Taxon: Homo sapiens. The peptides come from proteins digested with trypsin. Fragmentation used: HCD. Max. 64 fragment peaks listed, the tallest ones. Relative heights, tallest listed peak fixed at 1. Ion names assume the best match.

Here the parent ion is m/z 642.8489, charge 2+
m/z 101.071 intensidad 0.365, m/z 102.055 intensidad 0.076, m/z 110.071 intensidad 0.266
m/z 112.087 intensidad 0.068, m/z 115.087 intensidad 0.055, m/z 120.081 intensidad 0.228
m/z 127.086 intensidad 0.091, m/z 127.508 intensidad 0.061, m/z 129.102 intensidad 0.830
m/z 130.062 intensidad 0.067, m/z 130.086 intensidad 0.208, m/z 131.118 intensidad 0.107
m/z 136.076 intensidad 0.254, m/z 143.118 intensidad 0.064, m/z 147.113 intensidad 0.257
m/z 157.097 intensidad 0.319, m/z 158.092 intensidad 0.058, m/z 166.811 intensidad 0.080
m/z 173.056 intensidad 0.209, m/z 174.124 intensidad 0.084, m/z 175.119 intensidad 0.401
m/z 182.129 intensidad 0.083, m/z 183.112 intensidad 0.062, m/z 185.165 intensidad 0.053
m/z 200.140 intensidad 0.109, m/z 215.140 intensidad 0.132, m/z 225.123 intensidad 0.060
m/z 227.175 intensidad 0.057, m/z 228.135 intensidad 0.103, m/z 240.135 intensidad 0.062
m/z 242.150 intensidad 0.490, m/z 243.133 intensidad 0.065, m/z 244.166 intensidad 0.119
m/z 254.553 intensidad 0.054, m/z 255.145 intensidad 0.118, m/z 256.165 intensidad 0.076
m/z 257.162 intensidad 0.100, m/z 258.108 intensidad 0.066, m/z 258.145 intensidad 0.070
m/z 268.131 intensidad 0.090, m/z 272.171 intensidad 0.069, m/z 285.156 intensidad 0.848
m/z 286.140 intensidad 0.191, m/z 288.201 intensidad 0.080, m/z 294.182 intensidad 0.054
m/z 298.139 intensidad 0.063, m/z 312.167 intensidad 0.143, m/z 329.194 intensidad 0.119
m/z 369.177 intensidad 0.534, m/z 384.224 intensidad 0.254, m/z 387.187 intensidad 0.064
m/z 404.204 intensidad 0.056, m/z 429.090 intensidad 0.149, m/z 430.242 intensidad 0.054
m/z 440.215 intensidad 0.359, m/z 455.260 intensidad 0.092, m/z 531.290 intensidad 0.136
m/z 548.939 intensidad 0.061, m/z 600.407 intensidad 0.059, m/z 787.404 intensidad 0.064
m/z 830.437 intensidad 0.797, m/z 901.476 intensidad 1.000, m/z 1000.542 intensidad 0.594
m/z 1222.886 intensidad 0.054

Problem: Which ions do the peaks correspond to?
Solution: 175.119 y1+ +R | 272.171 y2+ +P | 329.194 y3+ +G | 430.242 y4+ +T | 531.290 y5+ +T | 830.437 y8+ +GEI | 901.476 y9+ +A | 1000.542 y10+ +V | 157.097 b1+ +(carb)-L | 285.156 b2+ +Q | 384.224 b3+ +V | 455.260 b4+ +A | 158.092 y1-NH3+ | 255.145 y2-NH3+ | 312.167 y3-NH3+ | 268.131 b2-NH3+ | 129.102 a1+ | 257.162 a2+ | 200.140 internal-QV-CO | 215.140 internal-IT | 225.123 internal-EI-H2O | 228.135 internal-QV | 243.133 internal-EI | 258.108 internal-AGE | 101.071 imm(Q) | 102.055 imm(E) | 112.087 imm(R-NH3)

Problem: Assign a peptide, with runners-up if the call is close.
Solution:
1. (carb)-LQVAGEITTGPR (confident, 99%)